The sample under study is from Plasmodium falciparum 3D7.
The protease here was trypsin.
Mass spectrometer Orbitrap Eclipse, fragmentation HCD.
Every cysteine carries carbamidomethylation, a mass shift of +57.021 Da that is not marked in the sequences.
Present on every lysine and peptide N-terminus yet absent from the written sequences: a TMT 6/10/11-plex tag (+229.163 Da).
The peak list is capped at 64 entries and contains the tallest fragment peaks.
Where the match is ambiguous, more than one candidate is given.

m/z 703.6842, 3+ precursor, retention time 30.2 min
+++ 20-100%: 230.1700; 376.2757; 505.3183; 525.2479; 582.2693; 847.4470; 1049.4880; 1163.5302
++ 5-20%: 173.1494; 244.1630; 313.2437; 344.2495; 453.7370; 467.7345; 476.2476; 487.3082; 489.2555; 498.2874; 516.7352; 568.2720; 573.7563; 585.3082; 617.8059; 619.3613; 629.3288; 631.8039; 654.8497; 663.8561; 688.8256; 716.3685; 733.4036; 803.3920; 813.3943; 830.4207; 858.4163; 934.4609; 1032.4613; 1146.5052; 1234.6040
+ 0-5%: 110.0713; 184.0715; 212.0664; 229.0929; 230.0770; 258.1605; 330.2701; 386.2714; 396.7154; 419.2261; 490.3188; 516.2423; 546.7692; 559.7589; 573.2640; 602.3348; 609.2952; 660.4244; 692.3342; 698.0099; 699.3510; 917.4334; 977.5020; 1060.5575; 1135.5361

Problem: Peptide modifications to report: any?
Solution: None to report.

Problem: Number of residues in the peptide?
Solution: 14 residues in total.

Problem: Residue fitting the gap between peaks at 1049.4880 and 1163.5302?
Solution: That is a gap of 114.0422, so it matches asparagine (N) (residue mass 114.0429).

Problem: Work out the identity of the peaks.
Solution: 376.28 (y1), 505.32 (y2), 619.36 (y3), 733.40 (y4), 847.45 (y5), 1060.56 (y7), 386.27 (b1), 258.16 (b2++), 934.46 (b6), 467.73 (b6++), 1049.49 (b7), 525.25 (b7++), 1163.53 (b8), 582.27 (b8++), 631.80 (b9++), 688.83 (b10++), 487.31 (y2-H2O), 602.33 (y3-NH3), 830.42 (y5-NH3), 498.29 (b2-NH3), 629.33 (b3-NH3), 803.39 (b5-NH3), 917.43 (b6-NH3), 1032.46 (b7-NH3), 516.24 (b7-H2O++), 516.74 (b7-NH3++), 1146.51 (b8-NH3), 573.26 (b8-H2O++), 573.76 (b8-NH3++), 1135.54 (a8), 698.01 (precursor-NH3+++), 229.09 (int(NN)), 230.08 (int(ND)), 230.17 (intact tag)

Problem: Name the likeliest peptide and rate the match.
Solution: REMSSNDNVNNNEK, 0.99

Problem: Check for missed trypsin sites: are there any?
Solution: The chain stayed uncut after R1, which makes 1.